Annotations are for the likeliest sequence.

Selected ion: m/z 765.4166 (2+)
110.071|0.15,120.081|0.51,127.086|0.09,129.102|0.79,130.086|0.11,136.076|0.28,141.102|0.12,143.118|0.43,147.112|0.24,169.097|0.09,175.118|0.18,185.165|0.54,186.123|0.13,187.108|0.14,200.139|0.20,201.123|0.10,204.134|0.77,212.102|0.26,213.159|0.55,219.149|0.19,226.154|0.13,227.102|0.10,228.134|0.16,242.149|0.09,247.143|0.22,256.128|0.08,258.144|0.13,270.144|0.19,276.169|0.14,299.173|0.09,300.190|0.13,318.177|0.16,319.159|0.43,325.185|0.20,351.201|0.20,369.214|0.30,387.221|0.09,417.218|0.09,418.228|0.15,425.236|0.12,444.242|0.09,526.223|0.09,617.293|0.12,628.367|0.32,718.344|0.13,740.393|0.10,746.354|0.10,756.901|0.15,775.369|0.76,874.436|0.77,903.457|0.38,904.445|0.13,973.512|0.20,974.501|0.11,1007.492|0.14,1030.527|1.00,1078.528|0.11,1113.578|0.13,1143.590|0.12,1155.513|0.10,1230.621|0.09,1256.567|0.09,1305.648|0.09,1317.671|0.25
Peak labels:
175.118,y1
185.165,a2
213.159,b2
258.144,internal-SIG
300.190,b3
369.214,b4-H2O
387.221,b4
417.218,y3
617.293,y5
718.344,y6
756.901,precursor-NH3^2
775.369,y7
874.436,y8
973.512,y9
1030.527,y10
1143.590,y11
1230.621,y12
1317.671,y13
Proposed sequence: LVSSIGVVGTAEQNR (0.99)
Modifications: none | Precursor mass error: -1.5 ppm | Share of listed intensity explained: 38% | Bonds covered: 11 of 14 | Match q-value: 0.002 | Cleavage: one end was not made by the enzyme | Stretches of unproven order: L1-V2, A11-E12, Q13-N14

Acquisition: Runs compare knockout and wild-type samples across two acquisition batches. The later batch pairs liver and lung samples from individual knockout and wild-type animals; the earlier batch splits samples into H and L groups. The sample: material: liver. Proteolysis was carried out with trypsin. For these spectra the fragmentation method was HCD.